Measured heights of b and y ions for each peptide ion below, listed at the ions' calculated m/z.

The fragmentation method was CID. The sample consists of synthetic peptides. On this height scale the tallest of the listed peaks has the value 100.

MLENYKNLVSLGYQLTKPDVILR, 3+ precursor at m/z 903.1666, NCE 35
288.203 , 1 y2+
308.195 , 1 y5++
374.174 , 1 b3+
390.191 , 2 b6++
401.287 , 1 y3+
447.213 , 1 b7++
471.293 , 2 y8++
488.217 , 2 b4+
500.355 , 4 y4+
553.289 , 1 b9++
596.805 , 2 b10++
615.382 , 2 y5+
651.281 , 2 b5+
673.396 , 4 y11++
681.858 , 4 b12++
701.906 , 6 y12++
712.435 , 17 y6+
758.448 , 3 y13++
763.390 , 3 b13++
779.376 , 7 b6+
801.964 , 13 y14++
827.419 , 5 b14++
840.530 , 11 y7+
851.499 , 11 y15++
883.961 , 100 b15++
893.419 , 23 b7+
934.485 , 3 b16++
941.578 , 8 y8+
965.062 , 13 y17++
998.532 , 2 b17++
1006.503 , 4 b8+
1029.109 , 13 y18++
1047.059 , 2 b18++
1054.662 , 7 y9+
1104.572 , 3 b19++
1105.571 , 7 b9+
1110.641 , 7 y19++
1154.106 , 1 b20++
1167.663 , 6 y20++
1182.720 , 3 y10+
1192.603 , 1 b10+
1210.648 , 2 b21++
1232.184 , 7 y21++
1288.726 , 2 y22++
1305.687 , 3 b11+
1345.784 , 2 y11+
1362.709 , 2 b12+
1402.805 , 3 y12+
1525.772 , 1 b13+
1602.921 , 1 y14+
1653.830 , 1 b14+
1701.990 , 1 y15+
1766.915 , 1 b15+
1867.962 , 1 b16+

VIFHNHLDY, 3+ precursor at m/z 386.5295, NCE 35
182.081 , 11 y1+
213.160 , 8 b2+
249.147 , 1 b4++
274.129 , 1 y4++
297.108 , 4 y2+
306.169 , 1 b5++
360.228 , 1 b3+
374.698 , 2 b6++
399.680 , 2 y6++
410.192 , 1 y3+
431.240 , 3 b7++
473.214 , 100 y7++
488.754 , 69 b8++
529.756 , 36 y8++
547.251 , 1 y4+
611.330 , 1 b5+
661.294 , 1 y5+
748.389 , 1 b6+
798.353 , 1 y6+
945.421 , 1 y7+

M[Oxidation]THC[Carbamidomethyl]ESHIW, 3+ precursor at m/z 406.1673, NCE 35
193.578 , 2 b3++
205.097 , 58 y1+
228.124 , 1 y3++
249.090 , 3 b2+
271.640 , 2 y4++
273.594 , 2 b4++
318.181 , 40 y2+
336.161 , 2 y5++
338.115 , 9 b5++
386.149 , 24 b3+
416.176 , 33 y6++
450.160 , 92 b7++
455.240 , 3 y3+
484.706 , 22 y7++
506.702 , 100 b8++
535.230 , 41 y8++
542.272 , 19 y4+
546.180 , 1 b4+
671.315 , 4 y5+
675.223 , 1 b5+
762.255 , 3 b6+
831.345 , 3 y6+
899.313 , 6 b7+
968.404 , 1 y7+

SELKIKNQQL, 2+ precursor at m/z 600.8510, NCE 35
217.082 , 20 b2+
260.160 , 8 y2+
286.176 , 1 b5++
330.166 , 12 b3+
350.224 , 1 b6++
372.224 , 3 y6++
388.219 , 2 y3+
407.245 , 1 b7++
436.272 , 16 y7++
458.261 , 15 b4+
471.274 , 8 b8++
492.814 , 100 y8++
502.262 , 13 y4+
535.304 , 40 b9++
557.335 , 5 y9++
571.345 , 36 b5+
630.357 , 40 y5+
699.440 , 13 b6+
743.441 , 54 y6+
813.483 , 5 b7+
871.536 , 20 y7+
941.541 , 13 b8+
984.620 , 7 y8+
1069.600 , 1 b9+

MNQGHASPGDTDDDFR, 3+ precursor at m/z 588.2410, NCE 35
175.119 , 3 y1+
219.111 , 1 y3++
246.091 , 9 b2+
320.137 , 2 b6++
322.187 , 56 y2+
334.138 , 1 y5++
363.653 , 9 b7++
374.149 , 6 b3+
384.662 , 14 y6++
412.179 , 4 b8++
431.171 , 6 b4+
437.214 , 9 y3+
440.690 , 7 b9++
442.175 , 9 y7++
498.204 , 27 b10++
519.212 , 100 y9++
548.727 , 31 b11++
552.241 , 42 y4+
562.728 , 25 y10++
568.230 , 13 b5+
598.247 , 5 y11++
606.241 , 17 b12++
639.267 , 15 b6+
663.754 , 9 b13++
666.776 , 4 y12++
667.268 , 38 y5+
695.287 , 15 y13++
721.268 , 47 b14++
726.299 , 61 b7+
759.316 , 33 y14++
768.316 , 30 y6+
794.802 , 7 b15++
816.338 , 51 y15++
823.352 , 1 b8+
880.373 , 6 b9+
883.343 , 7 y7+
940.364 , 9 y8+
995.400 , 7 b10+
1037.417 , 9 y9+
1124.449 , 1 y10+
1332.545 , 1 y12+
1441.528 , 1 b14+

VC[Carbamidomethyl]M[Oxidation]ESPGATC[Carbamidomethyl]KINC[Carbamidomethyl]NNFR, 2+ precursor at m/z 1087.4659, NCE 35
322.187 , 2 y2+
407.142 , 2 b3+
436.230 , 5 y3+
536.184 , 1 b4+
550.273 , 6 y4+
613.282 , 1 y9++
619.254 , 2 b11++
623.216 , 1 b5+
675.796 , 1 b12++
699.324 , 1 y11++
710.304 , 17 y5+
720.269 , 1 b6+
727.835 , 2 y12++
776.361 , 33 y13++
777.291 , 2 b7+
812.833 , 1 b14++
819.877 , 48 y14++
824.347 , 71 y6+
848.328 , 9 b8+
937.431 , 36 y7+
949.375 , 6 b9+
957.916 , 16 y16++
1037.932 , 8 y17++
1065.526 , 22 y8+
1109.406 , 2 b10+
1225.557 , 23 y9+
1237.501 , 5 b11+
1326.604 , 32 y10+
1350.585 , 23 b12+
1397.641 , 13 y11+
1454.663 , 12 y12+
1464.628 , 10 b13+
1551.715 , 100 y13+
1624.659 , 1 b14+
1638.748 , 19 y14+
1767.790 , 3 y15+
1852.745 , 6 b16+
1914.826 , 2 y16+

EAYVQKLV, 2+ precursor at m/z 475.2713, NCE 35
201.087 , 10 b2+
231.170 , 15 y2+
293.700 , 5 y5++
359.265 , 76 y3+
360.190 , 14 b6++
364.150 , 14 b3+
375.231 , 27 y6++
410.750 , 2 y7++
416.732 , 100 b7++
463.219 , 11 b4+
487.324 , 83 y4+
586.392 , 40 y5+
591.277 , 7 b5+
719.372 , 12 b6+
749.456 , 26 y6+
820.493 , 2 y7+
832.456 , 47 b7+

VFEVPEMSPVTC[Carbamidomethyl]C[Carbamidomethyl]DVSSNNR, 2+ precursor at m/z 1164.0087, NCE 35
376.187 , 4 b3+
403.205 , 1 y3+
475.255 , 3 b4+
490.237 , 3 y4+
572.308 , 1 b5+
577.269 , 9 y5+
606.740 , 1 y10++
656.274 , 4 y11++
676.337 , 3 y6+
701.350 , 2 b6+
704.801 , 1 y12++
748.317 , 1 y13++
791.364 , 3 y7+
832.391 , 8 b7+
878.358 , 1 y15++
919.423 , 12 b8+
926.885 , 100 y16++
951.395 , 6 y8+
976.419 , 27 y17++
1016.476 , 1 b9+
1040.940 , 1 y18++
1111.426 , 10 y9+
1114.474 , 3 y19++
1115.544 , 7 b10+
1212.473 , 15 y10+
1216.592 , 2 b11+
1311.542 , 1 y11+
1376.622 , 2 b12+
1408.594 , 30 y12+
1495.626 , 19 y13+
1536.653 , 2 b13+
1626.667 , 4 y14+
1651.680 , 2 b14+
1750.749 , 6 b15+
1755.709 , 3 y15+
1837.781 , 2 b16+
1852.762 , 23 y16+
1924.812 , 1 b17+
1951.831 , 2 y17+

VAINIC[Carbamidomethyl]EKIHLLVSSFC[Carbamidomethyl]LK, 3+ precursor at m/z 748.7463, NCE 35
260.197 , 4 y2+
284.152 , 3 y4++
284.197 , 3 b3+
371.184 , 6 y6++
398.240 , 15 b4+
420.228 , 3 y3+
477.260 , 6 y8++
511.324 , 13 b5+
521.292 , 14 b9++
567.296 , 18 y4+
589.821 , 49 b10++
602.331 , 31 y10++
646.363 , 65 b11++
654.328 , 38 y5+
671.354 , 16 b6+
702.905 , 78 b12++
722.921 , 43 y12++
741.360 , 57 y6+
752.439 , 6 b13++
787.442 , 24 y13++
795.955 , 18 b14++
800.397 , 15 b7+
839.471 , 22 b15++
840.428 , 59 y7+
867.458 , 68 y14++
924.000 , 37 y15++
928.492 , 12 b8+
953.512 , 69 y8+
981.021 , 100 y16++
993.021 , 31 b17++
1037.563 , 33 y17++
1041.576 , 24 b9+
1049.563 , 21 b18++
1066.597 , 35 y9+
1073.082 , 10 y18++
1178.635 , 8 b10+
1203.655 , 5 y10+
1291.719 , 2 b11+
1316.740 , 5 y11+
1573.877 , 1 y13+

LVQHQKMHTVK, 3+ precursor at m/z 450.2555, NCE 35
147.113 , 5 y1+
174.118 , 1 y3++
213.160 , 9 b2+
246.181 , 5 y2+
303.672 , 5 b5++
308.168 , 2 y5++
341.218 , 6 b3+
347.229 , 3 y3+
367.719 , 7 b6++
372.215 , 38 y6++
433.239 , 27 b7++
436.245 , 19 y7++
478.277 , 6 b4+
484.288 , 3 y4+
501.769 , 13 b8++
504.774 , 7 y8++
552.293 , 18 b9++
568.803 , 20 y9++
601.827 , 25 b10++
606.336 , 3 b5+
615.328 , 3 y5+
618.338 , 100 y10++
734.431 , 2 b6+
743.423 , 1 y6+
865.471 , 1 b7+
871.482 , 1 y7+
1008.541 , 1 y8+

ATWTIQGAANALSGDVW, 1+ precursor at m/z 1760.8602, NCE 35
563.246 , 1 y5+
573.303 , 1 b5+
676.330 , 1 y6+
701.362 , 2 b6+
747.367 , 2 y7+
758.383 , 2 b7+
829.420 , 6 b8+
861.410 , 4 y8+
900.457 , 8 b9+
932.447 , 8 y9+
1003.484 , 2 y10+
1014.500 , 9 b10+
1060.506 , 19 y11+
1085.537 , 43 b11+
1188.564 , 20 y12+
1198.621 , 36 b12+
1285.654 , 16 b13+
1301.648 , 9 y13+
1342.675 , 9 b14+
1402.696 , 4 y14+
1457.702 , 32 b15+
1556.770 , 100 b16+
1588.775 , 14 y15+
1689.823 , 1 y16+

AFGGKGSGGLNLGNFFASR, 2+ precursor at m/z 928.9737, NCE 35
262.151 , 1 y2+
276.134 , 1 b3+
333.156 , 11 b4+
333.188 , 11 y3+
360.177 , 1 b9++
416.719 , 1 b10++
461.251 , 14 b5+
480.257 , 18 y4+
513.262 , 1 y9++
518.272 , 12 b6+
530.283 , 1 b12++
598.315 , 1 y11++
605.304 , 12 b7+
627.325 , 22 y5+
662.326 , 6 b8+
670.341 , 3 y13++
689.349 , 2 b15++
719.347 , 5 b9+
741.368 , 16 y6+
762.883 , 33 b16++
762.900 , 33 y15++
791.410 , 30 y16++
798.389 , 89 y7+
798.402 , 89 b17++
832.431 , 17 b10+
893.455 , 21 y18++
911.473 , 94 y8+
946.474 , 10 b11+
1025.516 , 52 y9+
1059.558 , 21 b12+
1116.580 , 5 b13+
1138.600 , 14 y10+
1195.622 , 23 y11+
1230.623 , 8 b14+
1252.643 , 44 y12+
1339.675 , 31 y13+
1377.691 , 7 b15+
1396.697 , 100 y14+
1524.759 , 8 b16+
1524.792 , 8 y15+
1581.813 , 1 y16+
1595.797 , 5 b17+
1638.835 , 2 y17+
1682.828 , 3 b18+

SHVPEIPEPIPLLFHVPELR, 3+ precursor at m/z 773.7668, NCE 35
225.098 , 15 b2+
288.203 , 15 y2+
307.187 , 3 y5++
324.167 , 89 b3+
332.177 , 1 b6++
375.716 , 2 y6++
417.246 , 2 y3+
421.219 , 2 b4+
445.224 , 3 b8++
449.251 , 1 y7++
493.751 , 3 b9++
514.298 , 20 y4+
550.262 , 6 b5+
550.293 , 6 b10++
562.335 , 2 y9++
610.861 , 20 y10++
613.367 , 9 y5+
655.361 , 6 b12++
663.346 , 25 b6+
667.403 , 4 y11++
711.903 , 9 b13++
715.930 , 10 y12++
750.426 , 14 y6+
760.399 , 3 b7+
780.451 , 1 y13++
785.437 , 2 b14++
828.977 , 100 y14++
853.967 , 5 b15++
885.519 , 22 y15++
889.441 , 9 b8+
897.494 , 10 y7+
903.501 , 17 b16++
950.041 , 7 y16++
952.027 , 1 b17++
986.494 , 2 b9+
1073.091 , 6 b19++
1099.578 , 11 b10+
1116.631 , 1 y19++
1123.662 , 2 y9+
1196.631 , 1 b11+
1220.715 , 14 y10+
1309.715 , 1 b12+
1422.799 , 1 b13+
1430.852 , 5 y12+
1559.894 , 1 y13+
1569.868 , 1 b14+
1656.947 , 5 y14+

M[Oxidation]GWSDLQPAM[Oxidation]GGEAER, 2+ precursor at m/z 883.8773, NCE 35
304.162 , 1 y2+
375.199 , 1 y3+
391.143 , 3 b3+
418.682 , 1 y8++
467.208 , 1 y9++
478.175 , 1 b4+
504.241 , 1 y4+
531.238 , 1 y10++
561.263 , 1 y5+
593.202 , 3 b5+
618.284 , 10 y6+
645.293 , 1 y12++
706.286 , 7 b6+
765.320 , 4 y7+
781.849 , 3 y14++
834.345 , 35 b7+
836.357 , 2 y8+
931.398 , 1 b8+
933.409 , 100 y9+
1002.435 , 2 b9+
1061.468 , 15 y10+
1149.470 , 5 b10+
1174.552 , 6 y11+
1206.492 , 1 b11+
1263.513 , 1 b12+
1289.579 , 5 y12+
1376.611 , 8 y13+
1392.556 , 2 b13+
1463.593 , 1 b14+
1562.690 , 1 y14+
1592.636 , 3 b15+
1619.712 , 1 y15+